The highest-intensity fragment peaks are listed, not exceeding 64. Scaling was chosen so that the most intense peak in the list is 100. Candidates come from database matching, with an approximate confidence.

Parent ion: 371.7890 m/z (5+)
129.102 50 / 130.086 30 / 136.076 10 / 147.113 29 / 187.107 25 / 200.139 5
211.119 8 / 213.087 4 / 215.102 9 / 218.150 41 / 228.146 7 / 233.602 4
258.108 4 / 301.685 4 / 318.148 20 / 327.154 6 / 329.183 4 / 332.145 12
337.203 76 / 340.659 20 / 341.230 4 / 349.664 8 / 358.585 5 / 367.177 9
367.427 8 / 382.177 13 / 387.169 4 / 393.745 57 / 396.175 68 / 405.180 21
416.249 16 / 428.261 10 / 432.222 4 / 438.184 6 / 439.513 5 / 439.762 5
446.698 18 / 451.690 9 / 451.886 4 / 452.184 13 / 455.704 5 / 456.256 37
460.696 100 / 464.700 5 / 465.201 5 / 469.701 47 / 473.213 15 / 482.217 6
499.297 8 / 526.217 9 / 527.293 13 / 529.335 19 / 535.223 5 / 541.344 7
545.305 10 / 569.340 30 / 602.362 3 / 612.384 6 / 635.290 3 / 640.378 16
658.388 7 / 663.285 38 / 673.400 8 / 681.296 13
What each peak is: 129.102 [y1-H2O+], 130.086 [y1-NH3+], 147.113 [y1+], 200.139 [y2-H2O+], 218.150 [y2+], 228.146 [internal AR], 258.108 [internal QE], 301.685 [y5++], 329.183 [y3-H2O+], 332.145 [b5-H2O++], 337.203 [y6++], 341.230 [internal LAR], 393.745 [y7++], 396.175 [b6-H2O++], 405.180 [b6++], 456.256 [internal ARVE], 460.696 [b7-H2O++], 469.701 [b7++], 535.223 [b8++], 602.362 [y5+], 663.285 [b5-H2O+], 673.400 [y6+], 681.296 [b5+]
Likeliest peptide: EEREHQEMLARVEAK (prob. 0.99)
PTMs: none
Precursor error: +1.7 ppm
Bond coverage: 8 of 14
Taxon: Trichoplusia ni
Order not fixed by the main ion series: E1-H5, R11-E13

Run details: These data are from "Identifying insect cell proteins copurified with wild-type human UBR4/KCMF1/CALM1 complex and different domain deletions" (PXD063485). Taxonomy: Trichoplusia ni. Experimental condition: strain: High Five cells; material: purified recombinant human UBR4/KCMF1/CALM1 complex with copurified insect proteins; extract: HisTrap affinity and size-exclusion purification. Digestion protease: trypsin. The peptide ions were fragmented by HCD; the mass spectrometer was Orbitrap Exploris 480.